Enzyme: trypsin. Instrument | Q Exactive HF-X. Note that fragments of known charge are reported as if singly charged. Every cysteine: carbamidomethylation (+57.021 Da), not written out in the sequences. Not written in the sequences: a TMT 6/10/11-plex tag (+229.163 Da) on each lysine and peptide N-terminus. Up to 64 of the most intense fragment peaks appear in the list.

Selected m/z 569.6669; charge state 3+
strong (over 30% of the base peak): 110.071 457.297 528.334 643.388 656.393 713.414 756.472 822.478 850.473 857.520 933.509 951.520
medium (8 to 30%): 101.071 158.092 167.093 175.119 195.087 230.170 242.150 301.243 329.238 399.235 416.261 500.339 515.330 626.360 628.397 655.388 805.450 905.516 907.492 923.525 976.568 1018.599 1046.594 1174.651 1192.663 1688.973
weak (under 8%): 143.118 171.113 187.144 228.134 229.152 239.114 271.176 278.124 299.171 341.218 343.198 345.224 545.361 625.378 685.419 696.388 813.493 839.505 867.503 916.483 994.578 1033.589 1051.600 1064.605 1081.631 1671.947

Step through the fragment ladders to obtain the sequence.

Precursor m/z 569.6669, charge 3+, neutral mass 1705.979 Da.

y ions: C-terminus first, starting mass water plus a proton (19.018):
y1 175.119: +156.101 = R
y3 345.224: +170.105 = possibly A + V, or G + L/I (order not shown)
y4 416.261: +71.037 = A
y5 515.330: +99.069 = V
y6 643.388: +128.058 = Q
y7 756.472: +113.084 = L/I
y8 857.520: +101.048 = T
y9 994.578: +137.058 = H
y10 1051.600: +57.022 = G
Interval from the last y ion to the full peptide (MH+): 655.39 = a stretch of undetermined residues

The b-ion series, read from the N-terminus, with a start of 1.007 (one proton):
b1 329.238: +328.231 = V with the terminal +229.16
b2 457.297: +128.059 = Q
b3 528.334: +71.037 = A
b4 656.393: +128.059 = Q
b5 713.414: +57.021 = G
b6 850.473: +137.059 = H
b7 951.520: +101.047 = T
b8 1064.605: +113.085 = L/I
b9 1192.663: +128.058 = Q

So far the sequence reads VQAQGHTLQVA<170.105>R, with masses in place of the unread parts. Each L may be isoleucine.

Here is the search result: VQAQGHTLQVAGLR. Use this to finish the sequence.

The gap of 170.105 is GL, calculated 170.106.
Calculated mass 1705.979 Da; observed 1705.979 Da.

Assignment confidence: near certain, 99%
Peak assignments:
ion	m/z
imm(Q)	101.07
imm(H)	110.07
int(VA-CO)	143.12
y1-NH3	158.09
int(GH-CO)	167.09
int(VA)	171.11
y1	175.12
int(GH)	195.09
int(QV)	228.13
tag ion	230.17
int(HT)	239.11
int(LQ)	242.15
y2-NH3	271.18
int(QVA)	299.17
a1	301.24
b1	329.24
int(LQV)	341.22
int(TLQ)	343.20
y3	345.22
y4-NH3	399.24
y4	416.26
b2	457.30
a3	500.34
y5	515.33
b3	528.33
y6-NH3	626.36
a4	628.40
y6	643.39
b4	656.39
a5	685.42
b5-NH3	696.39
b5	713.41
y7	756.47
a6	822.48
y8-H2O	839.51
b6	850.47
y8	857.52
a7	923.53
b7-H2O	933.51
b7	951.52
y9-H2O	976.57
y9	994.58
y10-H2O	1033.59
b8-H2O	1046.59
y10	1051.60
b8	1064.61
b9-H2O	1174.65
b9	1192.66